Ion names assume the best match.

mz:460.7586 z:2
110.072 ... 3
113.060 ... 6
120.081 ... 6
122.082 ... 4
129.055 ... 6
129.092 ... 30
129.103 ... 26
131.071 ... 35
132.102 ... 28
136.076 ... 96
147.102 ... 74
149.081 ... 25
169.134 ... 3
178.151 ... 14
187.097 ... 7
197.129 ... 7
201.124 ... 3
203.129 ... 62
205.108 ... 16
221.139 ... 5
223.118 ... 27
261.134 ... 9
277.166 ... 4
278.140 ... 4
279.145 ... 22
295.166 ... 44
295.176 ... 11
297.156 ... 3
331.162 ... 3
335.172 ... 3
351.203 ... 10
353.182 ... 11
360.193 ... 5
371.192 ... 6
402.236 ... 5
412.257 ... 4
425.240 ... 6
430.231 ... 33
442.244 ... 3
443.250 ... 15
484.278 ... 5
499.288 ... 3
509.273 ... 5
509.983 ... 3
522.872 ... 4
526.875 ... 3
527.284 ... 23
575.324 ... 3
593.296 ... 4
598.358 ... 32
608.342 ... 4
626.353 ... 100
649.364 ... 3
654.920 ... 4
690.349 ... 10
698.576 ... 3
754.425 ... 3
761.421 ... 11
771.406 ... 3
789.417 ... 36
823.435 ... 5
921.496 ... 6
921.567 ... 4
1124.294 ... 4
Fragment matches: y1+ +L 132.10, y2+ +Y 295.17, b3+ +KSD 331.16, b4+ +V 430.23, b5+ +P 527.28, b6+ +V 626.35, b7+ +Y 789.42, b5-H2O+ 509.27, b6-H2O+ 608.34, b7-H2O+ 771.41, a4+ 402.24, a5+ 499.29, a6+ 598.36, a7+ 761.42, PVY internal 360.19, imm Y 136.08
Sequences that fit: {"KSDVPVYL": 0.99}
Modified residues: none | Bond coverage: 5 of 7 | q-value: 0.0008 | Source protein: Centrosomal protein of 170 kDa (CEP170, Q5SW79) | Taxon: Homo sapiens

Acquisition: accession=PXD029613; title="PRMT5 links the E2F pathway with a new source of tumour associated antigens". The sample under study is from Homo sapiens. Recorded for this sample: strain: HCT116; material: colon cancer cells. No protease was used to prepare these peptides. The measurements were made on Orbitrap Fusion Lumos.